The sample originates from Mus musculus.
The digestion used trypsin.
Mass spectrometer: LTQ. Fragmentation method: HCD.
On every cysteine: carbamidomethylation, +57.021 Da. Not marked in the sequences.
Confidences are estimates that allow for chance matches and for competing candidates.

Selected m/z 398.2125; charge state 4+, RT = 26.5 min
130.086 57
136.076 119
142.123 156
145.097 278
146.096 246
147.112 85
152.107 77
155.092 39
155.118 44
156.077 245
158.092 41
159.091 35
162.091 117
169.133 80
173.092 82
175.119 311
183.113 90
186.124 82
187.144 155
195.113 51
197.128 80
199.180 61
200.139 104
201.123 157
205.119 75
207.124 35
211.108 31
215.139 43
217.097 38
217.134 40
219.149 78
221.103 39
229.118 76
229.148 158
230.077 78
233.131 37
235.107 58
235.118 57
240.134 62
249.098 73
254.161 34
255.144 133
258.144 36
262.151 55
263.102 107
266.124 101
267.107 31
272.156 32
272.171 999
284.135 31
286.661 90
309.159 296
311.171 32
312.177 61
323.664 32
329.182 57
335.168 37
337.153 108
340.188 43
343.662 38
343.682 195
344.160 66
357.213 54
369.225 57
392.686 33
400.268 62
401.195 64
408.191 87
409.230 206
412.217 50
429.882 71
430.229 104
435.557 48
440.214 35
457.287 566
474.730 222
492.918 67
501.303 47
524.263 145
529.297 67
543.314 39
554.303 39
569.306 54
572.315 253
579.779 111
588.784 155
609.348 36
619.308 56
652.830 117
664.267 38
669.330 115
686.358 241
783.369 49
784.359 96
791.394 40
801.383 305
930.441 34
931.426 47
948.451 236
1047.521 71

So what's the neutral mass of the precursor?
1588.821 Da, obtained as 4 × (m/z − 1.00728).

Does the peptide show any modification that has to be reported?
The answer is no.

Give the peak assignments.
ion	m/z
y1+ +R	175.119
y2+ +P	272.171
y3+ +K	400.268
y4+ +G	457.287
y4++	229.148
y5+ +D	572.315
y5++	286.661
y6+ +N	686.358
y6++	343.682
y7+ +D	801.383
y7++	401.195
y8+ +F	948.451
y8++	474.730
y9+ +V	1047.521
y9++	524.263
y10++ +E	588.784
y11++ +K	652.830
y11+++	435.557
y13+++ +TA	492.918
b2+ +LT	215.139
b5+ +AKE	543.314
y1-NH3+	158.092
y2-H2O+	254.161
y2-NH3+	255.144
y5-H2O+	554.303
y6-NH3+	669.330
y6-NH3++	335.168
y7-H2O+	783.369
y7-NH3+	784.359
y7-NH3++	392.686
y8-H2O+	930.441
y8-NH3+	931.426
y10-H2O++	579.779
b2-H2O+	197.128
a2+	187.144
int(TA-CO)	145.097
int(TA)	173.092
int(GK)	186.124
int(AK)	200.139
int(EV-CO)	201.123
int(EV-H2O)	211.108
int(EV)	229.118
int(DN)	230.077
int(FD-CO)	235.107
int(KE-H2O)	240.134
int(KE)	258.144
int(FD)	263.102
int(AKE-H2O)	311.171
int(AKE)	329.182
int(KEV)	357.213
int(TAKE)	430.229

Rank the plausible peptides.
LTAKEVFDNDGKPR
Posterior probability: 99%
Alternatives: none close